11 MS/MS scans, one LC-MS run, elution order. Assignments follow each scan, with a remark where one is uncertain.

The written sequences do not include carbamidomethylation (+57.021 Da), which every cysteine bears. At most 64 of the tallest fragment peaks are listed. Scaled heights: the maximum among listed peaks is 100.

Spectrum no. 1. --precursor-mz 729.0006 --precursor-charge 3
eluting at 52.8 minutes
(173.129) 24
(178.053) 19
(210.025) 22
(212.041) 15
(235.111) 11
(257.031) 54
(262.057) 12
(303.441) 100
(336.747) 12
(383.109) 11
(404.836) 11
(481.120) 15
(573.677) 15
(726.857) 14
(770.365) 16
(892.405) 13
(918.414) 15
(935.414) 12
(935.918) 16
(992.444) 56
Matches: {"SLNSNESQFGPMRNEGNFR selected as M+1": "60%", "something unlisted": "40%"}
Observed mass: 2183.980 Da (M+1 peak)
Peak identities:
* 992.444 = y17++
* 173.129 = a2
* 935.918 = y16++ iso1
* 770.365 = y13++
* 726.857 = y12++
* 935.414 = y16++

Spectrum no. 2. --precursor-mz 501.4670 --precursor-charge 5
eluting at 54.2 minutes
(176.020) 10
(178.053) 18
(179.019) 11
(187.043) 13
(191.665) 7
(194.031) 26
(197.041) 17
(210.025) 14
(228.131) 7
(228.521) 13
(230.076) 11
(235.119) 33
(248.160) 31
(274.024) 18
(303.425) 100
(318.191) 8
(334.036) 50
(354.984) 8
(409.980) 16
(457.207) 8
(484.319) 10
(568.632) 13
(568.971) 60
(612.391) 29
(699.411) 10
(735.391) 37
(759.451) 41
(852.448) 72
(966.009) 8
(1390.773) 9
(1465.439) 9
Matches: {"GAVDGGLNIPHSVKRFPGYSAETK selected as M+3": "90%"}
Intensity explained: 35%
Observed mass: 2502.299 Da (M+3 peak)
Peak identities:
* 852.448 = y15++
* 568.971 = y15+++ iso1
* 735.391 = y13++
* 248.160 = y2
* 568.632 = y15+++
* 230.076 = int(DGG)
* 966.009 = y17++
* 457.207 = b6
* 228.131 = b3

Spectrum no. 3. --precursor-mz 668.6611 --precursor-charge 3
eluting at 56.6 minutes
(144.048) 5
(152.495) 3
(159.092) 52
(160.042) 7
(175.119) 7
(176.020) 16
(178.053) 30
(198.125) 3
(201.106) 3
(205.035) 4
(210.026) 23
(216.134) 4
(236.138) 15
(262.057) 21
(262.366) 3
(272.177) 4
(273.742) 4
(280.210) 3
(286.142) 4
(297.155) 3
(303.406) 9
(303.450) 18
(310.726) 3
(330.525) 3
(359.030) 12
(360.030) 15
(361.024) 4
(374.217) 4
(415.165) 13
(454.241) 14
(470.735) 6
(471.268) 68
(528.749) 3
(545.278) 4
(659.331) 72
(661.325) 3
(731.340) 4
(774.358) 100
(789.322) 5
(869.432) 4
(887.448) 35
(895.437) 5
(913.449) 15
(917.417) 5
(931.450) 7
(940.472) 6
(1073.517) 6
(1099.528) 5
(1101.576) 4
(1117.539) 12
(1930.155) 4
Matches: {"LSKPMADSTWIDGMPARQ": "90%"}
Intensity explained: 64%
Observed mass: 2002.961 Da
Specificity: one end was not made by the enzyme
Peak identities:
* 774.358 = y7
* 659.331 = y6
* 471.268 = y4
* 159.092 = Imm-W
* 887.448 = y8
* 913.449 = b9-H2O
* 236.138 = y4++
* 454.241 = y4-NH3
* 415.165 = int(PMAD)
* 1117.539 = b10
* 931.450 = b9
* 1073.517 = y9
* 1099.528 = b10-H2O
* 374.217 = y3
* 216.134 = int(SK)
* 869.432 = y8-H2O
* 286.142 = int(IDG)
* 528.749 = y9-NH3++
* 198.125 = int(SK-H2O)

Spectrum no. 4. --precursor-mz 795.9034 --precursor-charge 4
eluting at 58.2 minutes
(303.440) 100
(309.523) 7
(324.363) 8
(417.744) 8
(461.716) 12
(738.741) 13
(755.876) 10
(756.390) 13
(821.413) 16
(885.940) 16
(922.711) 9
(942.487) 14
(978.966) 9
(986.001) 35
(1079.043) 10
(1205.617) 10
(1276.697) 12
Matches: {"AVPLEEQQQSVSLEMAYATASKKEQSAQK selected as M+1": "55%", "something unlisted": "45%"}
Observed mass: 3179.584 Da (M+1 peak)
Peak identities:
* 986.001 = y18++
* 821.413 = y15++
* 885.940 = y16++
* 942.487 = y17++
* 1276.697 = y12
* 1079.043 = y20++

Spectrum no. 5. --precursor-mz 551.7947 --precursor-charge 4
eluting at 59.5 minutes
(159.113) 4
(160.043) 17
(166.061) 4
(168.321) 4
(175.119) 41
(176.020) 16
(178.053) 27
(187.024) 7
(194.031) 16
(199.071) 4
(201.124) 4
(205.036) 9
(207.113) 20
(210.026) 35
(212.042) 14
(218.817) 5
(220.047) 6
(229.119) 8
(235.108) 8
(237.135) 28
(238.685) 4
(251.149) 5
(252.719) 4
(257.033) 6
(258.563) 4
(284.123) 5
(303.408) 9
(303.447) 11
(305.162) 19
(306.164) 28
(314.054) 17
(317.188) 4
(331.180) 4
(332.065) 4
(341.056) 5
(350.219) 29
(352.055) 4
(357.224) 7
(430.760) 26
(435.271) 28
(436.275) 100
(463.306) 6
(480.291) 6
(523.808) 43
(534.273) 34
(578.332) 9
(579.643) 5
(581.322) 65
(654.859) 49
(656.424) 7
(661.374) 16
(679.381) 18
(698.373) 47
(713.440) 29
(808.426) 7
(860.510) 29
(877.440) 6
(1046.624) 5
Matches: {"VHLLDTESFDSVFGPKKQR selected as M+1": "99%"}
Intensity explained: 53%
Observed mass: 2203.150 Da (M+1 peak)
Peak identities:
* 581.322 = y10++
* 654.859 = y11++
* 698.373 = y12++
* 523.808 = y9++
* 175.119 = y1
* 860.510 = y7
* 713.440 = y6
* 350.219 = b3
* 237.135 = b2
* 430.760 = y7++
* 207.113 = int(SF-CO)
* 679.381 = b6
* 661.374 = b6-H2O
* 578.332 = b5
* 229.119 = int(LD)
* 235.108 = int(SF)
* 808.426 = b7
* 656.424 = y5
* 357.224 = y6++
* 463.306 = b4
* 480.291 = y8++
* 877.440 = b8-H2O
* 1046.624 = y9
* 251.149 = int(HL)
* 201.124 = int(LD-CO)

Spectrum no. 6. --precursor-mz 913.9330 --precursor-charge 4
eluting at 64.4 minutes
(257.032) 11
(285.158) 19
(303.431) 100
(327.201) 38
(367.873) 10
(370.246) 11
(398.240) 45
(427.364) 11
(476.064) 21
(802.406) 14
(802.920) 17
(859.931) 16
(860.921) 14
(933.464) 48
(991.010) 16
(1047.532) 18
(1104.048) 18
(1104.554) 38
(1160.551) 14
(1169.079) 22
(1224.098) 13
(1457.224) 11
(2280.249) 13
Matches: {"AAALAIMDDDNSQENNLFDNIRAADTTEPMTKR selected as M+1": "55%", "something unlisted": "45%"}
Observed mass: 3651.703 Da (M+1 peak)
Peak identities:
* 933.464 = y16++
* 398.240 = b5
* 1104.554 = y19++ iso1
* 327.201 = b4
* 1104.048 = y19++
* 859.931 = y15++
* 802.406 = y14++
* 1224.098 = y21-NH3++
* 370.246 = a5

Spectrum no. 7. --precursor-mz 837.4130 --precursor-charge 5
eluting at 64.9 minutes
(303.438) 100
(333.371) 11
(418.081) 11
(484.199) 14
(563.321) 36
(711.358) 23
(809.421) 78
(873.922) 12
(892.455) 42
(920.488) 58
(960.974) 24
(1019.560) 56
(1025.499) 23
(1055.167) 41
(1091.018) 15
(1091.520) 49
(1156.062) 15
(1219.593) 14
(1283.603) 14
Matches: {"HAQLLLEDVPEEQLQQQMESSEPVVTSQTDTRMNLR selected as M+3": "30%", "HAQLLLEDVPEEQLQQQ[+0.9840]MESSEPVVTSQTDTRMNLR selected as M+2": "10%", "HAQLLLEDVPEEQLQ[+0.9840]QQMESSEPVVTSQTDTRMNLR selected as M+2": "10%", "HAQLLLEDVPEEQLQQ[+0.9840]QMESSEPVVTSQTDTRMNLR selected as M+2": "10%", "something unlisted": "40%"}
A deamidated peptide is hard to tell from a heavier isotope of the unmodified one.
Observed mass: 4182.029 Da (M+3 peak)
Peak identities (first sequence):
* 809.421 = y14++
* 920.488 = b8
* 1019.560 = b9
* 1091.520 = y19++ iso1
* 563.321 = b5
* 960.974 = y17++
* 711.358 = y12++
* 1025.499 = y18++
* 1091.018 = y19++

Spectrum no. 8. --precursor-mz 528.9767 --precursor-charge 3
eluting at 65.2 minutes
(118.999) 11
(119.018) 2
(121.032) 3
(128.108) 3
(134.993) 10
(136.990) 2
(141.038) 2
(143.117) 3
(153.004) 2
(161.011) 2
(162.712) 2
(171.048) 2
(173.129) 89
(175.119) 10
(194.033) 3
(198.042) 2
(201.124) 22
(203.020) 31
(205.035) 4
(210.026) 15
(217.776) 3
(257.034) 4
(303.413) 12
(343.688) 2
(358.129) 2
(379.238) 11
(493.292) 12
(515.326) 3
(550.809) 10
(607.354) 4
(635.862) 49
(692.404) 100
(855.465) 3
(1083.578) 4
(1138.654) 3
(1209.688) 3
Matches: {"SILGIDIDRELIAR selected as M+1": "99%"}
Intensity explained: 70%
Observed mass: 1583.908 Da (M+1 peak)
Peak identities:
* 692.404 = y12++
* 173.129 = a2
* 635.862 = y11++
* 201.124 = b2
* 493.292 = y8++
* 379.238 = y6++
* 550.809 = y9++
* 175.119 = y1
* 1083.578 = y9-NH3
* 607.354 = y10++
* 855.465 = y7-NH3

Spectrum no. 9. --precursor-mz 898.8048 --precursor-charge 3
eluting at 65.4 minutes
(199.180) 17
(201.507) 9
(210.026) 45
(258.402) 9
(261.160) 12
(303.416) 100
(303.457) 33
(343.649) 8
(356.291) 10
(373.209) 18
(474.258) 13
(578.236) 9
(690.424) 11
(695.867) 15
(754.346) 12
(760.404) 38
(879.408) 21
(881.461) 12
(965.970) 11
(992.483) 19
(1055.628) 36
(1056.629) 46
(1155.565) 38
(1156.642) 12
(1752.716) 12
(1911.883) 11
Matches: {"LLDEKKLEQVDNLYLEFETPEK selected as M+1": "60%", "something unlisted": "40%"}
Observed mass: 2693.393 Da (M+1 peak)
Peak identities:
* 1155.565 = y9
* 879.408 = y7
* 992.483 = y8
* 373.209 = y3
* 199.180 = a2
* 474.258 = y4

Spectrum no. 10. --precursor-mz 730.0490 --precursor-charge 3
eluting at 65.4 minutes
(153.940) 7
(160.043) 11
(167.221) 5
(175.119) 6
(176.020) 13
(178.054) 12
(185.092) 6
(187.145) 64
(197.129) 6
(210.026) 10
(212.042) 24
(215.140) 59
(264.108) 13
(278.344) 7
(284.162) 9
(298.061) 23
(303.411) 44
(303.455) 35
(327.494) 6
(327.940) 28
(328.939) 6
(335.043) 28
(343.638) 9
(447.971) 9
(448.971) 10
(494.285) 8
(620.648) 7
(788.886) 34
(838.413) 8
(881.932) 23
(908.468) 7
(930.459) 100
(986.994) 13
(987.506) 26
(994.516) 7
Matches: {"TLLPSVYTMYAQPLDRYR selected as M+1": "90%"}
Intensity explained: 49%
Observed mass: 2187.125 Da (M+1 peak)
Peak identities:
* 930.459 = y15++
* 187.145 = a2
* 215.140 = b2
* 788.886 = y12++
* 881.932 = y14++
* 986.994 = y16++
* 284.162 = int(PSV)
* 838.413 = y13++
* 494.285 = y3
* 175.119 = y1
* 197.129 = b2-H2O
* 185.092 = int(PS)

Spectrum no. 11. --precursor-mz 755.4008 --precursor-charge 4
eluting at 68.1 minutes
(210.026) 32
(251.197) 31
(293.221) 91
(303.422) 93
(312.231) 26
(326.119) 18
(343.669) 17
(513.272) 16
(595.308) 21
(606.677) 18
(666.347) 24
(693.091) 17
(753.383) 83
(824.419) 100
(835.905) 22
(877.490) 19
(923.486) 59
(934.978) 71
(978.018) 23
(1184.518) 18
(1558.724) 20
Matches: {"VVLLTDDAGNRAKAEAEDILVASAADYVK selected as M+1": "90%"}
Intensity explained: 47%
Observed mass: 3017.574 Da (M+1 peak)
Peak identities:
* 824.419 = y8
* 753.383 = y7
* 934.978 = b18++
* 923.486 = y9
* 312.231 = b3
* 666.347 = y6
* 595.308 = y5

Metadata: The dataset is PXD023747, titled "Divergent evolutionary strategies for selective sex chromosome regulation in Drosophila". Species: Drosophila virilis. FLAG pull-down; on-bead trypsin digestion, reduction, alkylation, desalting; Ultimate 3000 nanoLC, 15 cm ReproSil C18-AQ column, 50-min acetonitrile gradient; Q Exactive HF, data-dependent top-10 acquisition, label-free. Experimental condition: treatment: FLAG pull-down of MSL2vir-FLAG; extract: anti-FLAG affinity purification, on-bead tryptic digest. Cleaved with trypsin. Fragmentation was carried out by HCD, with Q Exactive HF as the instrument.